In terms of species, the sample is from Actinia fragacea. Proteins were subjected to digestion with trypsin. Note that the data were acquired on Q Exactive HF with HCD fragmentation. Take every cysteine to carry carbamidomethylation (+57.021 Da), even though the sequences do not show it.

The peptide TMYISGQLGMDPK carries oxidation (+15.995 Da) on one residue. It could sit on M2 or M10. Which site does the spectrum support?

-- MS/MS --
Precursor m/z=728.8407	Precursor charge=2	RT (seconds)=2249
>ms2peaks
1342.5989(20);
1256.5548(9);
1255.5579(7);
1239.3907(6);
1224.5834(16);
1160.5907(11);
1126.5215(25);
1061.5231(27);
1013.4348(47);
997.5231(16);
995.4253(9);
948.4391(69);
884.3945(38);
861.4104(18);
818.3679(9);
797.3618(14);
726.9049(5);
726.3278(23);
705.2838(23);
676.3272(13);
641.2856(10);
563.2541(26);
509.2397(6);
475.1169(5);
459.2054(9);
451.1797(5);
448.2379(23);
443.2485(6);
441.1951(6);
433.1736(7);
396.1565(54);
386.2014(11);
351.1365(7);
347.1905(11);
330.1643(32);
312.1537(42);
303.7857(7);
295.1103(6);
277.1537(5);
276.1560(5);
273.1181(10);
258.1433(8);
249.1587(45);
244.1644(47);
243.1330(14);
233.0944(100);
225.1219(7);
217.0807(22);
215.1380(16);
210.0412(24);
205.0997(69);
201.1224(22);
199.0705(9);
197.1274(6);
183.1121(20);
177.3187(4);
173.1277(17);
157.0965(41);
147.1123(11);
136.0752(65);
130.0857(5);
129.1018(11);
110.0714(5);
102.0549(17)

TMYISGQLGM[Oxidation]DPK, with M10 as the site. The observation of b2 at 233.0944, b3 at 396.1565 and y9 at 948.4391 is consistent with M10 and inconsistent with M2.

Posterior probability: 99%
Peak identities:
- b2, 233.0944
- a2, 205.0997
- y9, 948.4391
- immonium Y, 136.0752
- b3, 396.1565
- y2, 244.1644
- int. YI-CO, 249.1587
- y10, 1061.5231
- int. IS, 201.1224
- int. IS-H2O, 183.1121
- y8, 861.4104
- int. IS-CO, 173.1277
- y10-CH4SO, 997.5231
- y11, 1224.5834
- y6, 676.3272
- y1, 147.1123
- y1-H2O, 129.1018
- y11-CH4SO, 1160.5907
- int. ISGQ, 386.2014
- int. SGQ, 273.1181
- int. ISG, 258.1433
- int. LGM[Oxidation]D, 433.1736
- int. MY, 295.1103
- b4, 509.2397
- int. YI, 277.1537
- y1-NH3, 130.0857